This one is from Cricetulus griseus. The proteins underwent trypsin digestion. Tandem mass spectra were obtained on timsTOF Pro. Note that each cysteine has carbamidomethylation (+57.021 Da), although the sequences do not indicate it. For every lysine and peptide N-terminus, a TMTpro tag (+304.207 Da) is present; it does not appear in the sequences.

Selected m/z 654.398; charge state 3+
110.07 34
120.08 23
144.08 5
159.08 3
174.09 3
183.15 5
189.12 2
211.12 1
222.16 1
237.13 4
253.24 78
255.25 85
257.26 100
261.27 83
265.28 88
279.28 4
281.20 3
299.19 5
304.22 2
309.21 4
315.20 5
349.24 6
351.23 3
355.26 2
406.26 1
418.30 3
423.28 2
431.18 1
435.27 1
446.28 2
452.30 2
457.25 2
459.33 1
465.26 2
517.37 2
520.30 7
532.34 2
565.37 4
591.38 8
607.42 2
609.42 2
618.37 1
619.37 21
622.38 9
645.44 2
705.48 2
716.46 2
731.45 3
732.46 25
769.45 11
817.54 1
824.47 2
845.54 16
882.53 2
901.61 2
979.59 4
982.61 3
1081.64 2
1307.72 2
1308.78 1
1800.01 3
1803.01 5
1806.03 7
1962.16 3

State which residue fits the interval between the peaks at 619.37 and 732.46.
Observed 113.09, residue mass 113.08, matched to leucine or isoleucine (L/I).

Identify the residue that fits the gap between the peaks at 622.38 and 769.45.
For a gap of 147.07, the match is phenylalanine (F), with residue mass 147.07.

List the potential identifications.
TGGVLLHPIFGGGK
Chance of being right: 99%

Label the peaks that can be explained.
  110.07 H immonium
  120.08 F immonium
  406.26 b1
  520.30 b3
  591.38 a4
  619.37 b4
  622.38 y4
  732.46 b5
  769.45 y5
  817.54 a6
  845.54 b6
  882.53 y6
  979.59 y7
  982.61 b7

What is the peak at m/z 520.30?
m/z 520.30 represents b3, namely the first 3 residues (TGG), charge 1+.